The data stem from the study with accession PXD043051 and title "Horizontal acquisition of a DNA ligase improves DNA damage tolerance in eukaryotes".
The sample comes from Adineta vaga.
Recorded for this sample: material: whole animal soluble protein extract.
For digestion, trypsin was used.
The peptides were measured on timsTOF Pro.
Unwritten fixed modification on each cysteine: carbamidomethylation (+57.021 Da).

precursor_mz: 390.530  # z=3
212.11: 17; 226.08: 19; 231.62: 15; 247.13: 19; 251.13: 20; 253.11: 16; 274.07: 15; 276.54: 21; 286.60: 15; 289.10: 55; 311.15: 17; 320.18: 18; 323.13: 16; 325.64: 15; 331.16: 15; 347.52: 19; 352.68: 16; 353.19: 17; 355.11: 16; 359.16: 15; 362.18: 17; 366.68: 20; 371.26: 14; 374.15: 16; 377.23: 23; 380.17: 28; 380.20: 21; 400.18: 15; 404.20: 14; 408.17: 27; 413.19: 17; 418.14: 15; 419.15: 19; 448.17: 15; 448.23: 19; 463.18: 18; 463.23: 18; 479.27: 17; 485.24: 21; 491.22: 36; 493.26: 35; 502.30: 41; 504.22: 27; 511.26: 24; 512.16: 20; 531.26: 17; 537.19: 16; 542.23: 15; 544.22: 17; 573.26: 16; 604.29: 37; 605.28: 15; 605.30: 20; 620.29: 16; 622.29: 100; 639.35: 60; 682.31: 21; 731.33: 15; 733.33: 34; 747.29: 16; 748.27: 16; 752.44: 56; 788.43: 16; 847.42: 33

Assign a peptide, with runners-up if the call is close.
* CQELHNQLK [strong]

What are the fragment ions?
y4 = 502.30, y5 = 639.35, y5(2+) = 320.18, y6 = 752.44, b2 = 289.10, b3 = 418.14, b5-H2O(2+) = 325.64